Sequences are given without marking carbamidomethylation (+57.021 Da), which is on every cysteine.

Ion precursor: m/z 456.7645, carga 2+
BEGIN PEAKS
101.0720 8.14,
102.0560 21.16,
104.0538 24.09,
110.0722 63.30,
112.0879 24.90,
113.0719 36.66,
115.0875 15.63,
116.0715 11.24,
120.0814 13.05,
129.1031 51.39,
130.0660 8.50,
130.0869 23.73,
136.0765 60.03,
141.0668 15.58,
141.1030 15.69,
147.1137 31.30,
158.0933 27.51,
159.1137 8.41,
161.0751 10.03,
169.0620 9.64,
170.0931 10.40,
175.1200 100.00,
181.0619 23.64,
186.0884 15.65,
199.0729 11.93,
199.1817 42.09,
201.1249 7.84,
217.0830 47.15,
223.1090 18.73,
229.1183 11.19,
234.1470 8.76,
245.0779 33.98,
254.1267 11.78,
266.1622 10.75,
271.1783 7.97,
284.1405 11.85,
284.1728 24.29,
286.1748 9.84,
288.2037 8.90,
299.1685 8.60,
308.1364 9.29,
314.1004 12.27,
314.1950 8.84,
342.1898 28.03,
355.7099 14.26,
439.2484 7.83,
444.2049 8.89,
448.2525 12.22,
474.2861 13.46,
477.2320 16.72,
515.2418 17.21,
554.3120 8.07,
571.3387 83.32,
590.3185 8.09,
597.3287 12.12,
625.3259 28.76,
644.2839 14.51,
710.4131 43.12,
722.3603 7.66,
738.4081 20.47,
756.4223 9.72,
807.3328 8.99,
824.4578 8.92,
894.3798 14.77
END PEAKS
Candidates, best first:
1. ANRPWLR (confidence 99%)
Modifications: none | Mass error: +6.0 ppm | Explained intensity: 37% | Bonds covered: 5 of 6 | Protein: Mitochondrial 37S ribosomal protein MRP4 (CAALFM_C603730CA, A0A1D8PQ89) | Protein positions: 136-142 | Protein's organism: Candida albicans
Annotation: y1 +R 175.1200; y2 +L 288.2037; y3 +W 474.2861; y4 +P 571.3387; y4++ 286.1748; b2 +AN 186.0884; b3 +R 342.1898; b4 +P 439.2484; b5 +W 625.3259; b6 +L 738.4081; y2-NH3 271.1783; y4-NH3 554.3120; y5-NH3 710.4131; y5-NH3++ 355.7099; y6-NH3 824.4578; b2-NH3 169.0620; a2 158.0933; a3 314.1950; a5 597.3287; precursor-NH3++ 448.2525; immonium R-NH3 112.0879
Likely interfering peptide: LIDESYEACHK [z=3] - y1 147.1137; y2 284.1728; y3 444.2049; y4 515.2418; y5 644.2839; y7 894.3798

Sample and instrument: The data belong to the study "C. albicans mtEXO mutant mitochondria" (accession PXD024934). The biological material was derived from Candida albicans. Sample details: material: isolated mitochondria; extract: FASP trypsin digest. Enzyme used for proteolysis: trypsin. Instrument: LTQ Orbitrap Elite, HCD.